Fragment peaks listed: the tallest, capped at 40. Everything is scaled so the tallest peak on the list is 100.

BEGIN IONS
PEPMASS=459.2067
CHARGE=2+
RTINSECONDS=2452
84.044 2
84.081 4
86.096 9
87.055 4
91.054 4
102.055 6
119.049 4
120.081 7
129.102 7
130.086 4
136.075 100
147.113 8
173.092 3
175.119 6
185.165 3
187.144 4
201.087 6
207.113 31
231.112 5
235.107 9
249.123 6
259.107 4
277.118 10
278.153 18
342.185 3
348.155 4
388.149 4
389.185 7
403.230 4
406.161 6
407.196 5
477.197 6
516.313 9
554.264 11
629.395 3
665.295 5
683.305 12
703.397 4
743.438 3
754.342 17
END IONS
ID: YAEFEMK
Conf.: 0.99
PTMs: none | Elemental formula: C42H60N8O13S | Precursor error: -1.3 ppm | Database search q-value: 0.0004 | Observed mass: 916.399 Da | Order taken from the database: none
Annotated peaks: 84.044 [imm(E-H2O)] | 84.081 [imm(K-NH3)] | 102.055 [imm(E)] | 120.081 [imm(F)] | 129.102 [y1-H2O] | 130.086 [y1-NH3] | 136.075 [imm(Y)] | 147.113 [y1] | 173.092 [int(AE-CO)] | 201.087 [int(AE)] | 207.113 [a2] | 235.107 [b2] | 249.123 [int(EF-CO)] | 259.107 [int(EF-H2O)] | 277.118 [int(EF)] | 278.153 [y2] | 348.155 [int(AEF)] | 388.149 [int(EFE-H2O)] | 389.185 [y3-H2O] | 406.161 [int(EFE)] | 407.196 [y3] | 477.197 [int(AEFE)] | 554.264 [y4] | 665.295 [y5-H2O] | 683.305 [y5] | 754.342 [y6]

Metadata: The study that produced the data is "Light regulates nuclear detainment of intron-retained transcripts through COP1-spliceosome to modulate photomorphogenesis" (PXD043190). Sampled organism(s): Arabidopsis thaliana. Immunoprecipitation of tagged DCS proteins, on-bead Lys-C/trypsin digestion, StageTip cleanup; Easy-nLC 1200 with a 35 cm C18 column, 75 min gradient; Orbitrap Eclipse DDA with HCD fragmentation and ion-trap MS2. Recorded for this sample: genotype: DCS3 overexpression (HA tag); treatment: immunoprecipitation bait DCS3 (HA tag). Protein cleavage by trypsin. Tandem mass spectra were obtained by HCD.